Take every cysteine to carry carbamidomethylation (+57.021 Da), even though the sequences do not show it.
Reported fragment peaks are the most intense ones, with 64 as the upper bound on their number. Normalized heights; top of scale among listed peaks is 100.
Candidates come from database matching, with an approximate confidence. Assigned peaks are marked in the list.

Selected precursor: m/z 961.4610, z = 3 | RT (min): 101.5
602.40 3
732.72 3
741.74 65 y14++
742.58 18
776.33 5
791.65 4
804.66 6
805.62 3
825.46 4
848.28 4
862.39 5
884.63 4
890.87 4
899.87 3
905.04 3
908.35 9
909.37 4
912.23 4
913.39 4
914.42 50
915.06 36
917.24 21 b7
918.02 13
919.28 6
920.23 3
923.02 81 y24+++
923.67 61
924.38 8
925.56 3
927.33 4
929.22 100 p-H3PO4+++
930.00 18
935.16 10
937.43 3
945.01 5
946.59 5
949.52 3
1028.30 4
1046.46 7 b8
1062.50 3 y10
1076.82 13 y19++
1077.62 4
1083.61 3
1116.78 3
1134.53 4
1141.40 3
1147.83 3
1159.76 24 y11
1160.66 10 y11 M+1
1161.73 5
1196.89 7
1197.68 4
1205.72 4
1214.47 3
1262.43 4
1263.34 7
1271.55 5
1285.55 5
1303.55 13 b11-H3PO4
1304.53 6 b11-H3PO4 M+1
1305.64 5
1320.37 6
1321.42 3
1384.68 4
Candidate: DKDDQEWESTS(ph)PPKPTVFISGVIAR - 0.60 / DKDDQEWES(ph)TSPPKPTVFISGVIAR - 0.30 / DKDDQEWEST(ph)SPPKPTVFISGVIAR - 0.05
The doubt is over which residue is modified.
Precursor neutral mass: 2881.361 Da

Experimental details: The analysed material came from Mus musculus. Experimental condition: material: heart; extract: phosphopeptide enrichment (Fe-IMAC); method: LTQ Orbitrap Velos, CID ion trap MS/MS. The peptides result from digestion with trypsin. Fragmentation = CID. Fragment masses are of low resolution, good to about 0.5 m/z.